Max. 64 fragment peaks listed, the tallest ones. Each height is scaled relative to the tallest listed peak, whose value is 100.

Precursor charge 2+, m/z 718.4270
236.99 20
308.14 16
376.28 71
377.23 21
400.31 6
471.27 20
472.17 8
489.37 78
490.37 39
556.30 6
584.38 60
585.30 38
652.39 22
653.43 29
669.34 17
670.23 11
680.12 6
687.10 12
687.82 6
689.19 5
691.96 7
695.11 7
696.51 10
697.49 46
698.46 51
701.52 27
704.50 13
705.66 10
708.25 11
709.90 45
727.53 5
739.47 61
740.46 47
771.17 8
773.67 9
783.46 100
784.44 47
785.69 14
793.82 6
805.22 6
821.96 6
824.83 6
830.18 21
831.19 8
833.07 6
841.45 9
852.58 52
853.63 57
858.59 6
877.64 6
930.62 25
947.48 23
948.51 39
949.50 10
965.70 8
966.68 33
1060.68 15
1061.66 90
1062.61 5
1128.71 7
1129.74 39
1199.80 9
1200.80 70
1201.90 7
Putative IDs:
#1 VHAYIISYLK(+229.16) [firm]
PTMs: a TMT 6/10/11-plex tag on K10
Molecular formula: C67[13C]4H111N14[15N]O16
Calculated mass: 1434.8438 Da
Intensity explained: 36%
Cleavages seen: 8 of 9
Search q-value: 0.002
Neutral mass: 1434.839 Da
Residues whose order the peaks leave open: V1-H2
Annotated peaks: 376.28 -> y1 | 489.37 -> y2 | 652.39 -> y3 | 739.47 -> y4 | 852.58 -> y5 | 965.70 -> y6 | 1128.71 -> y7 | 1199.80 -> y8 | 308.14 -> b3 | 471.27 -> b4 | 584.38 -> b5 | 697.49 -> b6 | 947.48 -> b8 | 1060.68 -> b9 | 709.90 -> precursor-H2O++ | 377.23 -> y1 isotope | 472.17 -> b4 isotope

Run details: The sample originates from Homo sapiens. Enzyme: trypsin. Recorded with CID fragmentation (instrument: Orbitrap Fusion). MS2 resolution: low (0.5 m/z tolerance).